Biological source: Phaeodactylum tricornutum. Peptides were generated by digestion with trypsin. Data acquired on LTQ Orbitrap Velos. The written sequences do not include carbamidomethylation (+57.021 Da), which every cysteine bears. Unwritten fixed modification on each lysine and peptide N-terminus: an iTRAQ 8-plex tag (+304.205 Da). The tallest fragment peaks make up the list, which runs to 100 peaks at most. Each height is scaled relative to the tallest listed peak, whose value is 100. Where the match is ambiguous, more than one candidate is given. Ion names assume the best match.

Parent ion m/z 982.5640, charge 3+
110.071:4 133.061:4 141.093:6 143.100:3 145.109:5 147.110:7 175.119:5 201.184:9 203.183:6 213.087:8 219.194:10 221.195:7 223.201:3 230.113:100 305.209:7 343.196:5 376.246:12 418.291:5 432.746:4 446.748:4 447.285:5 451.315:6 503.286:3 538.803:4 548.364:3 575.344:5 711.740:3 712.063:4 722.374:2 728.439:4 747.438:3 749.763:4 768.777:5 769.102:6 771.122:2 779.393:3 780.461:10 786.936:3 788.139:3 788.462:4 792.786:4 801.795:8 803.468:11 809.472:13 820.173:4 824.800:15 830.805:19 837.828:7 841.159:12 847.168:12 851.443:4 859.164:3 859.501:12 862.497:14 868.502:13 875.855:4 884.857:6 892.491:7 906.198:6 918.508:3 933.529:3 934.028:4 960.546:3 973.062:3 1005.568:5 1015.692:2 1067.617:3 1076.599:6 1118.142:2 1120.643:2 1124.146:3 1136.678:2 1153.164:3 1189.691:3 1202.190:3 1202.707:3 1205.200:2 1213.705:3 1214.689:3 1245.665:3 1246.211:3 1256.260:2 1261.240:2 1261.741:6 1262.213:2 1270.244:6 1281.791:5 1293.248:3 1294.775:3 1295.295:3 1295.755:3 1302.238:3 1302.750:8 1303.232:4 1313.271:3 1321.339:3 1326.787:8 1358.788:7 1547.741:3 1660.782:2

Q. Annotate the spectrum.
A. y1 +N = 133.061, y2 +P = 230.113, y3 +I = 343.196, b1 +A = 376.246, b2 +A = 447.285, b3 +Q = 575.344, b4 +M[Oxidation] = 722.374, b5 +G = 779.393, b6 +I = 892.491, b7 +L = 1005.568, b8 +A = 1076.599, b9 +L = 1189.691, b12 2+ +M[Oxidation]VH = 786.936, b13 2+ +E = 851.443, b14 2+ +K = 1067.617, b15 2+ +L = 1124.146, b17 2+ +GV = 1202.190, b19 2+ +SL = 1302.238, b20 2+ +I = 1358.788, y2-NH3 = 213.087, y11-NH3 2+ = 747.438, b19-H2O 2+ = 1293.248, imm H = 110.071

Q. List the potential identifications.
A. AAQM[Oxidation]GILALM[Oxidation]VHEKLGVSLIPN, confident

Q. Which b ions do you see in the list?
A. b1, b2, b3, b4, b5, b6, b7, b8, b9, b12, b13, b14, b15, b17, b19 and b20.

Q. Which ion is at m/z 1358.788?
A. You are looking at b20 2+ at m/z 1358.788, which corresponds to the first 20 residues (AAQMGILALMVHEKLGVSLI), charge 2+.

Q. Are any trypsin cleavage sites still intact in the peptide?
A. Count: 1. Location: after K14.

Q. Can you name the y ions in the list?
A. y1, y2 and y3.